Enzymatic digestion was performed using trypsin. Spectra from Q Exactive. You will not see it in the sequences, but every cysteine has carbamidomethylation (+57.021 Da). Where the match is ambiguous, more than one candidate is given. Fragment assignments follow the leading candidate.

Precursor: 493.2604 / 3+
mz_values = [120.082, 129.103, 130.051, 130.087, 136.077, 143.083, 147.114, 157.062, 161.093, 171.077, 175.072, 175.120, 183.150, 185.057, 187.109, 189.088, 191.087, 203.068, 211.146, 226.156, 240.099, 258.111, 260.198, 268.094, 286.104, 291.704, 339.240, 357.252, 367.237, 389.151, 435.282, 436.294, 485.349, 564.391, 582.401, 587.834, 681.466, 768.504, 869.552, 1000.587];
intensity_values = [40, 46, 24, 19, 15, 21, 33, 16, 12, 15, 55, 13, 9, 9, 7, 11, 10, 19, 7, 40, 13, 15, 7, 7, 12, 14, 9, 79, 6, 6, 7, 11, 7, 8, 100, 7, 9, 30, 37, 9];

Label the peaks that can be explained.
y1-H2O = 129.103 | y1-NH3 = 130.087 | y1 = 147.114 | int ST-CO = 161.093 | int ST-H2O = 171.077 | a2 = 175.072 | int PL-CO = 183.150 | b2-H2O = 185.057 | int SV = 187.109 | int ST = 189.088 | b2 = 203.068 | int PL = 211.146 | int PK = 226.156 | y2 = 260.198 | b3-H2O = 286.104 | y5^2+ = 291.704 | y3-H2O = 339.240 | y3 = 357.252 | y8^2+ = 435.282 | int PKPL = 436.294 | y4 = 485.349 | y5 = 582.401 | y11^2+ = 587.834 | y6 = 681.466 | y7 = 768.504 | y8 = 869.552 | y9 = 1000.587

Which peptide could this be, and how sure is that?
DSTSSMTSVPKPLK
Assignment confidence: confident, 99%

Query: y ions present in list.
y1, y2, y3, y4, y5, y6, y7, y8, y9 and y11.

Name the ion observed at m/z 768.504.
The peak at m/z 768.504 is the ion y7, which here means the last 7 residues (SVPKPLK), charge 1+.